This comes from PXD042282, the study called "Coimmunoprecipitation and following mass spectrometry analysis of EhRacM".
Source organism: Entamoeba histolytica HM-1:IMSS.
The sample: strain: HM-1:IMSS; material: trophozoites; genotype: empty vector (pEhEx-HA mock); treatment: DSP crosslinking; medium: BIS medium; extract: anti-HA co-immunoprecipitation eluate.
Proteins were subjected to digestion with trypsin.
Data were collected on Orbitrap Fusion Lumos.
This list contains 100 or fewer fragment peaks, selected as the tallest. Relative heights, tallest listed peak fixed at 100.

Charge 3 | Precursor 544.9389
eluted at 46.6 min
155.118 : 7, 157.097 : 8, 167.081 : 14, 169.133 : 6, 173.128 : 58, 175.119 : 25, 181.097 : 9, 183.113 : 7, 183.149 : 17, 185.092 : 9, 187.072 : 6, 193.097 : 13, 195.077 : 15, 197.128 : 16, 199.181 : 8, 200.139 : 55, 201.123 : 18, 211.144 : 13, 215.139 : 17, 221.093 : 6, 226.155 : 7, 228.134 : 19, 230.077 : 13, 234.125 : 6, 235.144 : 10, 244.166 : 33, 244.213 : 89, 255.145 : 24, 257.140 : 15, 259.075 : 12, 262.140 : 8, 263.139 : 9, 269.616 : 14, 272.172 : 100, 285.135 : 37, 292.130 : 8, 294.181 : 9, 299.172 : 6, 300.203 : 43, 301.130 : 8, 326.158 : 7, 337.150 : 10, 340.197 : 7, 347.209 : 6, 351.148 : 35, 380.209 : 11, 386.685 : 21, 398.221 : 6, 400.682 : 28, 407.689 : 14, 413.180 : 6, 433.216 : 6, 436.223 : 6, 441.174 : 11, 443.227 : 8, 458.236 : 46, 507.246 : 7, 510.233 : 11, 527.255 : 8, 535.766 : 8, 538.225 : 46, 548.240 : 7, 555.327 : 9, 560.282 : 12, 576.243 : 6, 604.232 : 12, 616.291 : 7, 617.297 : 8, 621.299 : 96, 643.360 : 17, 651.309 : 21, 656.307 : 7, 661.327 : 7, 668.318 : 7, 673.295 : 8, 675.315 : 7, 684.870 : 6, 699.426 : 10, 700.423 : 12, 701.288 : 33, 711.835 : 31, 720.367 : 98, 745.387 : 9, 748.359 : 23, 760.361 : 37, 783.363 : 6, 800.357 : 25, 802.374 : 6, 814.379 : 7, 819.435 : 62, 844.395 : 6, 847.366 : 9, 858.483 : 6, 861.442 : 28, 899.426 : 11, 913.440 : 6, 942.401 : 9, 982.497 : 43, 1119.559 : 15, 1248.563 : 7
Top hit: LPSSEHYVVYGEPR (secure)
Elemental formula: C74H109N19O23; Mass error: +0.3 ppm; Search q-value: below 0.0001
Identified fragments: 175.119 (y1+); 183.149 (a2+); 211.144 (b2+); 255.145 (y2-NH3+); 272.172 (y2+); 326.158 (b6++); 407.689 (b7++); 441.174 (internal SSEH); 458.236 (y4+); 507.246 (y13+++); 538.225 (internal PSSEH); 560.282 (y9++); 616.291 (y10-NH3++); 621.299 (y5+); 651.309 (b6+); 668.318 (y11++); 701.288 (internal PSSEHY); 711.835 (y12++); 720.367 (y6+); 760.361 (y13++); 814.379 (b7+); 819.435 (y7+); 913.440 (b8+); 982.497 (y8+); 1119.559 (y9+)